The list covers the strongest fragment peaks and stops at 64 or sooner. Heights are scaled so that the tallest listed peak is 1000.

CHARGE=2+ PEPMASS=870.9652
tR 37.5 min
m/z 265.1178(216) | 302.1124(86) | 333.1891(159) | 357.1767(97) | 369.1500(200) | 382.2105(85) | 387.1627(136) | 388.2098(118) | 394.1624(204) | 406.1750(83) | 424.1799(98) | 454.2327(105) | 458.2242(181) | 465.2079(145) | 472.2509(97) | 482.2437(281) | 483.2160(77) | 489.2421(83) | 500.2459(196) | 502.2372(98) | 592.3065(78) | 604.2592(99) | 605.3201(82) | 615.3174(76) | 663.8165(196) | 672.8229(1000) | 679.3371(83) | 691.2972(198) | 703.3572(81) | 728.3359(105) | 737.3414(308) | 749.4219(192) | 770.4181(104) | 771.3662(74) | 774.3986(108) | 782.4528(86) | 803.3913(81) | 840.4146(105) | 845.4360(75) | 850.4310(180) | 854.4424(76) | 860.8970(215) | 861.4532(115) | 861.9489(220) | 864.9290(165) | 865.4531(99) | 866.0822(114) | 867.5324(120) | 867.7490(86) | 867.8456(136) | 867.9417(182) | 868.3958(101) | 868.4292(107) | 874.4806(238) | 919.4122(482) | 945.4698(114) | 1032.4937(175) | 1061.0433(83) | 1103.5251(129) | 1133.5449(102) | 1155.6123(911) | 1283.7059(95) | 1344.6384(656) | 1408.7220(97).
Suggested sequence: NELTKPLQQLQDSAR, 0.90
Chemical formula: C73H125N23O26
Precursor mass error: -0.4 ppm
Intensity explained: 16%
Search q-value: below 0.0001
Peak identities:
1155.6123,y10
749.4219,y13^2
458.2242,b4
333.1891,y3
945.4698,y8
357.1767,b3
1283.7059,y11
Probably co-isolated: TYEPNTIDLSDQGER, charge 2, m/z 869.40; its peaks: b2 265.1178, b3 394.1624, y4 489.2421, y6 691.2972, y8 919.4122, y9 1032.4937, y10 1133.5449, y12 1344.6384

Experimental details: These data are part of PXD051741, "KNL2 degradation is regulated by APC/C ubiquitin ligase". Taxonomy: Arabidopsis thaliana. Recorded for this sample: extract: IgG bead affinity purification, in-gel tryptic digest. Proteolysis: trypsin. These spectra were measured on maXis.